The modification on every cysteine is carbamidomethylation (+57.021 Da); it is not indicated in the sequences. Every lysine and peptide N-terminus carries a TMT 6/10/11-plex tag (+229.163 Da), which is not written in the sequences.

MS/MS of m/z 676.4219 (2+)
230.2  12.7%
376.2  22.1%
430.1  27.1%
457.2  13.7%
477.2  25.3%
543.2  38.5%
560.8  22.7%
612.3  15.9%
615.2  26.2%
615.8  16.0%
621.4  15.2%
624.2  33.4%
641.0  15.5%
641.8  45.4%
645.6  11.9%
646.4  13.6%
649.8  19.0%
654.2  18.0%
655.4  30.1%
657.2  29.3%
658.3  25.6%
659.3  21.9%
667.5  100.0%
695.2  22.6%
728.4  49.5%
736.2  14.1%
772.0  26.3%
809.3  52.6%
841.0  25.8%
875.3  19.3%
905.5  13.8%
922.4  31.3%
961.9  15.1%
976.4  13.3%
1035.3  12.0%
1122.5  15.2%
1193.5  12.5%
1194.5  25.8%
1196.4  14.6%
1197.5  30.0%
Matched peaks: 376.2 [y1 +K], 477.2 [y2 +T], 624.2 [y3 +F], 695.2 [y4 +A], 809.3 [y5 +N], 922.4 [y6 +L], 1035.3 [y7 +L], 430.1 [b2 +SL], 543.2 [b3 +L], 657.2 [b4 +N], 728.4 [b5 +A], 875.3 [b6 +F], 976.4 [b7 +T], 667.5 [precursor-H2O++]
Possible identities:
  SLLNAFTK	99%
PTMs: only the fixed ones
Theoretical neutral mass: 1350.8277 Da
Precursor mass error: +1.2 ppm
Protein: SH3 and multiple ankyrin repeat domains protein 2 (Shank2, Q80Z38)
Protein positions: 3-10

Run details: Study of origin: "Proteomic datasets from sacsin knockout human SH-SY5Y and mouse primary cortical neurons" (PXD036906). This sample is of Mus musculus origin. Protein cleavage by trypsin. The fragmentation method was CID. Expect fragment mass errors of up to 0.5 m/z.